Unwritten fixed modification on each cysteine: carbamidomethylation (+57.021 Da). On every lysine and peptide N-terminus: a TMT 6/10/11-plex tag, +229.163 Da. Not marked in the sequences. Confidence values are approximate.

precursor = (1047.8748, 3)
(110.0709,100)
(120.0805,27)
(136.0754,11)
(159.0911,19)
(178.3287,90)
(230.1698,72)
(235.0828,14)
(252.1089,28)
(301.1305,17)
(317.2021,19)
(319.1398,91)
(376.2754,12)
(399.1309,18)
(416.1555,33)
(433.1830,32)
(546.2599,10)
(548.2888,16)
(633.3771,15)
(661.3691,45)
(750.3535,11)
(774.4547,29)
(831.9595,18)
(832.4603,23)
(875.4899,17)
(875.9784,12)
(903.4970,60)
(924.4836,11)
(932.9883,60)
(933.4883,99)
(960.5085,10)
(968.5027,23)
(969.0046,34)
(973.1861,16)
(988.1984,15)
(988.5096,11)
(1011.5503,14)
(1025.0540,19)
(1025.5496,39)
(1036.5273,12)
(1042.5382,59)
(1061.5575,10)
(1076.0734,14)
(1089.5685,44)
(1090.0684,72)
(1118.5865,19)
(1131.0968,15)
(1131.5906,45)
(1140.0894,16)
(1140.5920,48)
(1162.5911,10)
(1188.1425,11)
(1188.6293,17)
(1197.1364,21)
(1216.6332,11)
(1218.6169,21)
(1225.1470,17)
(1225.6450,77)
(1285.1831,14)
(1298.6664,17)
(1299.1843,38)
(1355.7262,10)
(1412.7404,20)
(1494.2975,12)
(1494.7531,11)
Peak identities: 319.1398: y2 +HY, 433.1830: y3 +N, 546.2599: y4 +L, 750.3535: y6 +GF, 317.2021: b1 +S, 548.2888: b4 +SSG, 661.3691: b5 +L, 774.4547: b6 +L, 903.4970: b7 +E, 1089.5685: b8 +W, 1218.6169: b9 +E, 831.9595: b11^2 +SK, 932.9883: b13^2 +SD, 968.5027: b14^2 +A, 1025.0540: b15^2 +L, 1140.0894: b17^2 +ET, 1225.1470: b19^2 +LG, 1298.6664: b20^2 +F, 301.1305: y2-18, 416.1555: y3-17, 924.4836: b13-17^2, 1131.0968: b17-18^2, 1131.5906: b17-17^2, 1216.6332: b19-17^2, 633.3771: a5, 252.1089: int. NH, 110.0709: H immonium, 120.0805: F immonium, 136.0754: Y immonium, 159.0911: W immonium, 230.1698: whole tag, 832.4603: b11^2 13C, 933.4883: b13^2 13C, 969.0046: b14^2 13C, 1025.5496: b15^2 13C
Candidate peptides:
  SSSGLLEWESKSDALETLGFLNHY (confidence 99%)
Mods: only the fixed ones; Elemental formula: C136[13C]8H219N31[15N]2O45; Calculated mass: 3140.6072 Da; Bonds covered: 17 of 23; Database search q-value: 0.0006; Protein: Heterogeneous nuclear ribonucleoprotein L (HNRNPL, P14866); Position in protein: 542-565; Species: Homo sapiens; Order taken from the database: S2-G4, S10-K11, S12-D13, E16-T17, H23-Y24

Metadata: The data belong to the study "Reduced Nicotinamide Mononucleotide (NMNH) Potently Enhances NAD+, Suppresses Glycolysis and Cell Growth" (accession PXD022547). Organism(s): Homo sapiens. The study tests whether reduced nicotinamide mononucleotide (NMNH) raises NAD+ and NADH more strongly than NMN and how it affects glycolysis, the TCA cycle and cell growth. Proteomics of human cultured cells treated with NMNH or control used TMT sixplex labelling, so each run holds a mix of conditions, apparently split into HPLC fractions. Sample conditions: material: cultured cells. The digest was prepared with trypsin. MS instrument: Orbitrap Fusion Lumos | fragmentation: HCD.